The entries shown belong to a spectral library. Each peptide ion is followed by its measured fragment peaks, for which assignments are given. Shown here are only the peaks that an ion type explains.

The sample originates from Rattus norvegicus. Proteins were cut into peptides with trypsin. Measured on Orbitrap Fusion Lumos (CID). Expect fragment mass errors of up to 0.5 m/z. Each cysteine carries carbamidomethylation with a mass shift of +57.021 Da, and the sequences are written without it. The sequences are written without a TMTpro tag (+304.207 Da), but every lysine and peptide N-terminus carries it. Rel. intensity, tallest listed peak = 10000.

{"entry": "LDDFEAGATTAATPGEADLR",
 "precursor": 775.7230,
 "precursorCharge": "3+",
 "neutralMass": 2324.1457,
 "peaks": [[288.30, 537, "y2"], [527.01, 1076, "b7++"], [562.35, 1016, "b8++"], [613.04, 1015, "b9++"], [654.62, 2888, "b10-H2O++"], [660.27, 352, "y6"], [690.14, 10000, "b11-H2O++"], [698.66, 846, "b11++"], [734.69, 3643, "b12++"], [757.40, 5708, "y7"], [785.22, 1144, "b13++"], [858.45, 2615, "y8"], [859.51, 1554, "y8 isotope"], [911.43, 704, "y9-H2O"], [929.48, 2466, "y9"], [930.52, 1635, "y9 isotope"], [982.55, 581, "y10-H2O"], [995.54, 371, "b6"], [1000.50, 756, "y10"], [1001.57, 517, "y10 isotope"], [1052.51, 309, "b7"], [1123.58, 569, "b8"], [1124.53, 378, "b8 isotope"]]}
Estimated confidence: firm

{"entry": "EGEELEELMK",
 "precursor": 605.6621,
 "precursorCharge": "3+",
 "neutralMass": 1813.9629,
 "peaks": [[431.94, 1144, "b5++"], [451.38, 10000, "y1"], [452.38, 1528, "y1 isotope"], [496.37, 2573, "b6++"], [560.94, 4685, "b7++"], [582.41, 6040, "y2"], [583.36, 1567, "y2 isotope"], [617.42, 7627, "b8++"], [620.35, 331, "b3"], [683.03, 5811, "b9++"], [691.61, 327, "y9++"], [695.50, 458, "y3"], [749.31, 931, "b4"], [750.32, 312, "b4 isotope"], [862.49, 1164, "b5"], [863.46, 311, "b5 isotope"], [991.47, 391, "b6"], [1120.58, 1104, "b7"], [1121.54, 470, "b7 isotope"]]}
Estimated confidence: firm

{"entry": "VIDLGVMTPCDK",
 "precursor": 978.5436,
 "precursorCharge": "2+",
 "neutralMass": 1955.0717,
 "peaks": [[376.28, 1405, "a1"], [404.31, 1635, "b1"], [451.40, 4141, "y1"], [632.43, 6245, "b3"], [745.53, 2380, "b4"], [802.54, 2181, "b5"], [823.47, 10000, "y4"], [824.38, 2111, "y4 isotope"], [901.62, 4954, "b6"], [924.55, 3474, "y5"], [969.71, 3032, "parent-H2O++"], [1032.62, 3015, "b7"], [1055.51, 4089, "y6"], [1056.66, 1593, "y6 isotope"], [1115.60, 2144, "b8-H2O"], [1133.61, 4436, "b8"], [1211.62, 2764, "y8"], [1212.64, 1776, "y8 isotope"], [1230.66, 2839, "b9"], [1324.67, 4375, "y9"], [1439.77, 1572, "y10"], [1505.78, 2163, "b11"], [1552.72, 1412, "y11"]]}
Estimated confidence: firm

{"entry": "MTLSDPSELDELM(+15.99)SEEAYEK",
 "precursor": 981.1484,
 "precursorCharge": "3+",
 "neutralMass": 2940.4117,
 "peaks": [[436.32, 2238, "b1"], [451.43, 6382, "y1"], [562.39, 1123, "y2-H2O"], [580.43, 6548, "y2"], [581.42, 2576, "y2 isotope"], [650.47, 1997, "b3"], [710.66, 1104, "y9++"], [737.45, 2335, "b4"], [743.40, 10000, "y3"], [744.41, 3328, "y3 isotope"], [761.82, 1367, "b11++"], [814.57, 3499, "y4"], [815.55, 1508, "y4 isotope"], [852.50, 5308, "b5"], [853.44, 2693, "b5 isotope"], [883.01, 1731, "b13-H2O++"], [892.23, 3337, "b13++"], [935.54, 1267, "b14++"], [943.57, 3909, "y5"], [944.64, 4177, "y13-H2O++"], [999.98, 1122, "b15++"], [1036.66, 1113, "b7 or y15-H2O++"], [1064.81, 2338, "b16++"], [1072.59, 1854, "y6"], [1100.29, 6782, "b17++"], [1159.67, 2461, "y7"], [1160.72, 1354, "y7 isotope"], [1165.61, 2275, "b8"], [1172.77, 1135, "b18-H2O++"], [1181.83, 3665, "b18++"], [1246.33, 2590, "b19++"], [1278.69, 1903, "b9"], [1279.75, 1639, "b9 isotope"], [1522.75, 1733, "b11"], [1523.78, 1829, "b11 isotope"], [1635.87, 1285, "b12"]]}
Estimated confidence: firm